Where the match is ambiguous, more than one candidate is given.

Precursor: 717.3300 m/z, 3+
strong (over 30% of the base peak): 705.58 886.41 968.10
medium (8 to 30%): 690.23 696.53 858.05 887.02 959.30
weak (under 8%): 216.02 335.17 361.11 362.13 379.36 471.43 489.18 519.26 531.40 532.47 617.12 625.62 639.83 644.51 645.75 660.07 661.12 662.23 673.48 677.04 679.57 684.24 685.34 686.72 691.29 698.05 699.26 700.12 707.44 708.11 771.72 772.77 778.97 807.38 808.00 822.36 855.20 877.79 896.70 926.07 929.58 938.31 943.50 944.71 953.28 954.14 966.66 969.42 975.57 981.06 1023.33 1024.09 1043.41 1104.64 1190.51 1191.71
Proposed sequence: NTYGTGC[+57.0215]FM[+15.9949]LMNTGDKPVK, low, 55% or NTYGTGC[+57.0215]FMLM[+15.9949]NTGDKPVK, low, 40%
The fragments leave the site open.
Neutral mass: 2148.968 Da
Annotated peaks (first sequence):
  968.10 y17 2+
  886.41 y16 2+
  690.23 y12-H2O 2+ or y12-NH3 2+
  858.05 y15 2+
  959.30 y17-H2O 2+ or y17-NH3 2+
  807.38 y14 2+
  645.75 y17 3+
  471.43 y4
  361.11 b3-H2O
  679.57 y18 3+

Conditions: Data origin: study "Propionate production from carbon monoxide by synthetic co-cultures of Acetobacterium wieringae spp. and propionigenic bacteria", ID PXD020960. Species listed for the study: Acetobacterium wieringae and Anaerotignum neopropionicum DSM 3847. The sample: strain: Acetobacterium wieringae strain JM + Anaerotignum neopropionicum DSM 3847; material: cell pellet; treatment: carbon monoxide with 20 mM acetate; medium: basal medium with 1 mM formate, 0.1 g/L yeast extract, 20 mM acetate, CO/N2/CO2 (50:30:20) headspace; time: day 4; extract: SDS lysate, in-gel trypsin digest; fraction: gel slice 1. Digestion of the proteins employed trypsin. Fragment spectra were generated by CID and measured on LTQ Orbitrap. Expect fragment mass errors of up to 0.5 m/z.